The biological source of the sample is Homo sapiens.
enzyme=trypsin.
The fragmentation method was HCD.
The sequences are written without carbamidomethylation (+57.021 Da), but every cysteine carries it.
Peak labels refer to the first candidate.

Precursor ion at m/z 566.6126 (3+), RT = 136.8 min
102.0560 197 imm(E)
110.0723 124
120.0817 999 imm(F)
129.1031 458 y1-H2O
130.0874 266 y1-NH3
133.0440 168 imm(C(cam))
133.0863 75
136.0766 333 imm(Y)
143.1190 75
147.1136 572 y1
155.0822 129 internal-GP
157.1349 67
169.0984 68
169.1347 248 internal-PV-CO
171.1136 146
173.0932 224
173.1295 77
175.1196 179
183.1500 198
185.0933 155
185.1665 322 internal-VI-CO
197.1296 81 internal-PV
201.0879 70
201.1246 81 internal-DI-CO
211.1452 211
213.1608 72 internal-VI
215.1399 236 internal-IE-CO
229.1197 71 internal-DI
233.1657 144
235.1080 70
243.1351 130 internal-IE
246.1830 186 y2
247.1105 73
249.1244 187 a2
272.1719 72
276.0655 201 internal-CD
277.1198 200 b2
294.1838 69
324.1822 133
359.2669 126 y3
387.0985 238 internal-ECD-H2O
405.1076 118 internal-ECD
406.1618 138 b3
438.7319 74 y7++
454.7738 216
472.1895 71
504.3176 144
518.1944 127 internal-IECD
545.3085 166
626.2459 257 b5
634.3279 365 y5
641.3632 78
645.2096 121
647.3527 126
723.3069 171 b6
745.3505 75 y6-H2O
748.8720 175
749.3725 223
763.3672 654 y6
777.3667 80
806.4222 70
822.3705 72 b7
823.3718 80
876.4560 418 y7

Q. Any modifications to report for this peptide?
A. No reportable modification.

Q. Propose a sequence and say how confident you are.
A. FEEYGPVIECDIVK
Certainty: near certain

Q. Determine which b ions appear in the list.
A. b2, b3, b5, b6 and b7.